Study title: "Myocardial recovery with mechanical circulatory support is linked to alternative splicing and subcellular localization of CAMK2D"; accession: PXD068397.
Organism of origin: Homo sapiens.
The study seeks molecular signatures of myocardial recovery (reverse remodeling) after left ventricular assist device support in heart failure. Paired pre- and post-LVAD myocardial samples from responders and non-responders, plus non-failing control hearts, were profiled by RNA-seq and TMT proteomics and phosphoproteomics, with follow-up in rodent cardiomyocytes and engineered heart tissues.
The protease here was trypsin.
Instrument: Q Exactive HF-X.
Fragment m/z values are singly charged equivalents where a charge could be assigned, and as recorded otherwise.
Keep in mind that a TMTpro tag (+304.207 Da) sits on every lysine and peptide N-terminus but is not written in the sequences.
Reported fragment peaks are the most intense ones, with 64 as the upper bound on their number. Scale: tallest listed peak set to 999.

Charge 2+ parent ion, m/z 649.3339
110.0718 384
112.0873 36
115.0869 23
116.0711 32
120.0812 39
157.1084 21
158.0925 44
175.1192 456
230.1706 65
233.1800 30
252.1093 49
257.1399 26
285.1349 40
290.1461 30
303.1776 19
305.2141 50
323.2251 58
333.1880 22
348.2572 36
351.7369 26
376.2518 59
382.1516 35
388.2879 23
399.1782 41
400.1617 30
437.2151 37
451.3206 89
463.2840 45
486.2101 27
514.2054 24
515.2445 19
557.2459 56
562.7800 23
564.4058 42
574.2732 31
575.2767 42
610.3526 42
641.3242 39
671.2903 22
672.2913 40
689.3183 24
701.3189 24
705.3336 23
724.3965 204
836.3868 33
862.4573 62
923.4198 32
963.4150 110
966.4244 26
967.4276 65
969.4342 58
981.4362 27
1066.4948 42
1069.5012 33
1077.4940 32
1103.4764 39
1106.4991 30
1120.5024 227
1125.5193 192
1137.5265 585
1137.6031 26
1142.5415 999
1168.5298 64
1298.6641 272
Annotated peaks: 175.1192 [y1]; 290.1461 [y2]; 437.2151 [y3]; 574.2732 [y4]; 376.2518 [b1]; 463.2840 [b2]; 610.3526 [b3]; 724.3965 [b4]; 157.1084 [y1-H2O]; 158.0925 [y1-NH3]; 557.2459 [y4-NH3]; 671.2903 [y5-NH3]; 348.2572 [a1]; 399.1782 [internal FNH]; 400.1617 [internal HFD]; 486.2101 [internal SFNH]; 514.2054 [internal NHFD]; 110.0718 [imm H]; 112.0873 [imm R-NH3]; 120.0812 [imm F]; 305.2141 [tag ion]
Interpretation: ASFNHFDR (prob. 0.99)
Precursor error: -0.3 ppm
Intensity explained: 31%
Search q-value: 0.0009
Precursor neutral mass: 1296.653 Da
Order not fixed by the main ion series: none